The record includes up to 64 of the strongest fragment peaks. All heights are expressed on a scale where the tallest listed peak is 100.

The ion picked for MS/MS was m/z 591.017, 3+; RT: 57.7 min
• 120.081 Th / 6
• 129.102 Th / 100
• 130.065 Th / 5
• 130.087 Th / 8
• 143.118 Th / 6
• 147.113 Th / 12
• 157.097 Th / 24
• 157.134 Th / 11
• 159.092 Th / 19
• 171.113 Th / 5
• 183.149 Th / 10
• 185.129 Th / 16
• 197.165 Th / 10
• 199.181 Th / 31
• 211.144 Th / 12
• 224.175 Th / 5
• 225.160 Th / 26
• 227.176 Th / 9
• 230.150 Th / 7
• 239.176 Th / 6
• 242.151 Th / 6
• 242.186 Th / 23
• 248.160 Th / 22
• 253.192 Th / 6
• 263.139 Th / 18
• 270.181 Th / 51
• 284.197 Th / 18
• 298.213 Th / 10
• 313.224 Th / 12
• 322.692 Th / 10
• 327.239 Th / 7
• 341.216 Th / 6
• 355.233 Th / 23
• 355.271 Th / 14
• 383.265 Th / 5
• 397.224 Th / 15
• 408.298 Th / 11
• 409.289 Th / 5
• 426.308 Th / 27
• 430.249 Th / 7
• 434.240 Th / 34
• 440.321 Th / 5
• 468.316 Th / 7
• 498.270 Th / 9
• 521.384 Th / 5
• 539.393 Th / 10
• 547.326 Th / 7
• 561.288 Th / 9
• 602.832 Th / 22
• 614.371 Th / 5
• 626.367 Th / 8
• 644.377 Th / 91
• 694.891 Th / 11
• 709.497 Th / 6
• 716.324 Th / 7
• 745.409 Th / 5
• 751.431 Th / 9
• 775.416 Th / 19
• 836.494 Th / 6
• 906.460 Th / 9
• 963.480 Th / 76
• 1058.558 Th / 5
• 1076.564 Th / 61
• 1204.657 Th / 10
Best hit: VGLIALKLGMMPLWTK, almost certain, 99%
Mods: none
Formula: C84H143N19O18S2
Share of listed intensity explained: 83%
Cleavages seen: 14 of 15
Species: Homo sapiens
Assignments:
• 120.081 Th / 6 [?]
• 129.102 Th / 100 [a2]
• 130.065 Th / 5 [?]
• 130.087 Th / 8 [y1-NH3]
• 143.118 Th / 6 [GL-CO internal]
• 147.113 Th / 12 [y1]
• 157.097 Th / 24 [b2]
• 157.134 Th / 11 [IA-CO internal]
• 159.092 Th / 19 [immonium W]
• 171.113 Th / 5 [GL internal]
• 183.149 Th / 10 [PL-CO internal]
• 185.129 Th / 16 [IA internal]
• 197.165 Th / 10 [?]
• 199.181 Th / 31 [LI-CO internal]
• 211.144 Th / 12 [PL internal]
• 224.175 Th / 5 [?]
• 225.160 Th / 26 [?]
• 227.176 Th / 9 [LI internal]
• 230.150 Th / 7 [y2-H2O]
• 239.176 Th / 6 [?]
• 242.151 Th / 6 [?]
• 242.186 Th / 23 [a3]
• 248.160 Th / 22 [y2]
• 253.192 Th / 6 [?]
• 263.139 Th / 18 [?]
• 270.181 Th / 51 [b3]
• 284.197 Th / 18 [GLI internal]
• 298.213 Th / 10 [LIA internal]
• 313.224 Th / 12 [ALK internal]
• 322.692 Th / 10 [y5^2]
• 327.239 Th / 7 [?]
• 341.216 Th / 6 [?]
• 355.233 Th / 23 [GLIA internal]
• 355.271 Th / 14 [a4]
• 383.265 Th / 5 [b4]
• 397.224 Th / 15 [PLW internal]
• 408.298 Th / 11 [?]
• 409.289 Th / 5 [?]
• 426.308 Th / 27 [IALK internal]
• 430.249 Th / 7 [KLGM internal]
• 434.240 Th / 34 [y3]
• 440.321 Th / 5 [?]
• 468.316 Th / 7 [?]
• 498.270 Th / 9 [PLWT internal]
• 521.384 Th / 5 [?]
• 539.393 Th / 10 [?]
• 547.326 Th / 7 [y4]
• 561.288 Th / 9 [?]
• 602.832 Th / 22 [y10^2]
• 614.371 Th / 5 [?]
• 626.367 Th / 8 [y5-H2O]
• 644.377 Th / 91 [y5]
• 694.891 Th / 11 [y12^2]
• 709.497 Th / 6 [?]
• 716.324 Th / 7 [?]
• 745.409 Th / 5 [?]
• 751.431 Th / 9 [y13^2]
• 775.416 Th / 19 [y6]
• 836.494 Th / 6 [y15^2]
• 906.460 Th / 9 [y7]
• 963.480 Th / 76 [y8]
• 1058.558 Th / 5 [y9-H2O]
• 1076.564 Th / 61 [y9]
• 1204.657 Th / 10 [y10]

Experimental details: Sampled organism(s): Homo sapiens. Protease used: trypsin. Fragmentation: HCD.